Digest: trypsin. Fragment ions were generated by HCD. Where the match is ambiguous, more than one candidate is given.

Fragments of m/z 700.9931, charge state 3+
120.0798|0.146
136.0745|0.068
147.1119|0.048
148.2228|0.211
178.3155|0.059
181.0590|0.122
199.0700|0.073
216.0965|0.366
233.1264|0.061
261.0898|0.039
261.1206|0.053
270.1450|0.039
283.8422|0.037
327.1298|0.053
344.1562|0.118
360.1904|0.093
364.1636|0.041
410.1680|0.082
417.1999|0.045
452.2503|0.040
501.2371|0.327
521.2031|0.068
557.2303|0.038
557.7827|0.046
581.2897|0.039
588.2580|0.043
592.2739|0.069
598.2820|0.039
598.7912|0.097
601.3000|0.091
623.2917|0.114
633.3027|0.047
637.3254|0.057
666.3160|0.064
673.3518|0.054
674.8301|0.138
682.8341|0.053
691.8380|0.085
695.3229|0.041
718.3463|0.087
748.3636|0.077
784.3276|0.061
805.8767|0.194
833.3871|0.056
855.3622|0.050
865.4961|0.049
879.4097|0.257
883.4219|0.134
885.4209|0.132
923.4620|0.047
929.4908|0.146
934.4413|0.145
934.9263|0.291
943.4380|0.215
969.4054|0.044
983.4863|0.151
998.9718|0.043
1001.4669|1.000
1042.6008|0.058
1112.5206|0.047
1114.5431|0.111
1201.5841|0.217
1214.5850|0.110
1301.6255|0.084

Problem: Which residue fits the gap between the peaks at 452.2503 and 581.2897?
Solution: The difference is 129.0394, which corresponds to glutamate (E), residue mass 129.0426.

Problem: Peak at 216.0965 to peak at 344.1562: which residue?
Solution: The interval measures 128.0597 and matches glutamine (Q), residue mass 128.0586.

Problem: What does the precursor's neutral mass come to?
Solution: 2099.957 Da [(m/z − 1.00728) × 3].

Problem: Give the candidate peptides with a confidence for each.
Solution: SQQFDFFSLPADHEAYAK, probability 0.99

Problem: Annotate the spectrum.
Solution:
y1	147.1119
y4	452.2503
y5	581.2897
y6	718.3463
y7	833.3871
y9	1001.4669
y9++	501.2371
y10	1114.5431
y10++	557.7827
y11	1201.5841
y11++	601.3000
y12++	674.8301
y13++	748.3636
y14++	805.8767
y15++	879.4097
y16++	943.4380
b2	216.0965
b3	344.1562
y12-NH3++	666.3160
y16-H2O++	934.4413
y16-NH3++	934.9263
b2-NH3	199.0700
b3-NH3	327.1298
b8-H2O	969.4054
prec-NH3+++	695.3229
internal-FDF	410.1680
imm(F)	120.0798
imm(Y)	136.0745

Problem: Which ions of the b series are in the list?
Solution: b2 and b3.

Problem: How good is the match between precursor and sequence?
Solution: We calculate m/z 700.9936, so the error is -0.7 ppm.

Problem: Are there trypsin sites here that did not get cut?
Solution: It has none.